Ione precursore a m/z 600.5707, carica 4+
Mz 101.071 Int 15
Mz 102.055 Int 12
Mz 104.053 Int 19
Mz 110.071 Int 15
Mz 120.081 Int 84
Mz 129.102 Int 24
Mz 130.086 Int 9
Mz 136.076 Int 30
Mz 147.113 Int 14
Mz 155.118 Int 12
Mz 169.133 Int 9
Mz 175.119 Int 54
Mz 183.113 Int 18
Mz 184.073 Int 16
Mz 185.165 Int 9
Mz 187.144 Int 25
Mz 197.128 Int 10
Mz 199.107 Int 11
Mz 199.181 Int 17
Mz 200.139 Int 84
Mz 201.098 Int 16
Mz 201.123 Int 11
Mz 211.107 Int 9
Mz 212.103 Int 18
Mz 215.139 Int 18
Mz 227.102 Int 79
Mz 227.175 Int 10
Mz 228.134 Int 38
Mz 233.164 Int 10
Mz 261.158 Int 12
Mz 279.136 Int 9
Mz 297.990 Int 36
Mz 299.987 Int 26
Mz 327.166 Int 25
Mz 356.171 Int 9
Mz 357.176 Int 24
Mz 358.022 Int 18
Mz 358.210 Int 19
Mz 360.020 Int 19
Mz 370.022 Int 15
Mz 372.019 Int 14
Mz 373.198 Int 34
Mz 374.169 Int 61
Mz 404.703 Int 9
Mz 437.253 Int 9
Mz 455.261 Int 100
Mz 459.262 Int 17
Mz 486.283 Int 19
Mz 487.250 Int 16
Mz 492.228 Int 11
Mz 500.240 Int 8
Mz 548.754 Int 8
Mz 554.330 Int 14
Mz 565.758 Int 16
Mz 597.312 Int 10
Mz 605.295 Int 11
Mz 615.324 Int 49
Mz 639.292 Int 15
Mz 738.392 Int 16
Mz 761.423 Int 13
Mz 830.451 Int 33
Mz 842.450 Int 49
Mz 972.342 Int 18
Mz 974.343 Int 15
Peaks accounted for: y1 +K = 147.113, y2 +N = 261.158, y3 +P = 358.210, y4 +P = 455.261, y4(2+) = 228.134, y5 +V = 554.330, b9(2+) = 492.228, b10(2+) +F = 565.758, b11(2+) +F = 639.292, y1-H2O = 129.102, y1-NH3 = 130.086, y4-H2O = 437.253, immonium Q = 101.071, immonium M = 104.053, immonium H = 110.071, immonium F = 120.081
Rank 1: HAKPMTADMFFIQTLLVPPNK
Estimated confidence: highly likely
Mass error: -0.2 ppm
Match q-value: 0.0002
From protein: DNA-directed RNA polymerase subunit (NCU01638, F5HFM2)
Residues: 369-389
Protein's organism: Neurospora crassa
Neutral mass: 2398.254 Da

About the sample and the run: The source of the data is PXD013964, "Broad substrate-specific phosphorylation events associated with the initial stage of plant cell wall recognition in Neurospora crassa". Material from Neurospora crassa was analysed. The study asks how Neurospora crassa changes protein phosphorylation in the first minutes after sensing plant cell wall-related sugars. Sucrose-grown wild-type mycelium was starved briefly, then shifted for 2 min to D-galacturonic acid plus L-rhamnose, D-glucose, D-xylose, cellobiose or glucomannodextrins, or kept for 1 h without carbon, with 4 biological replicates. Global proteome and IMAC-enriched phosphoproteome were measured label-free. Sample details: strain: FGSC 2489; genotype: wild type; medium: Vogel's salts, pre-grown on 2% sucrose; treatment: glucomannodextrins; dose: 2 mM; time: 2 minute. Cleavage enzyme: trypsin. Instrument used: Q Exactive.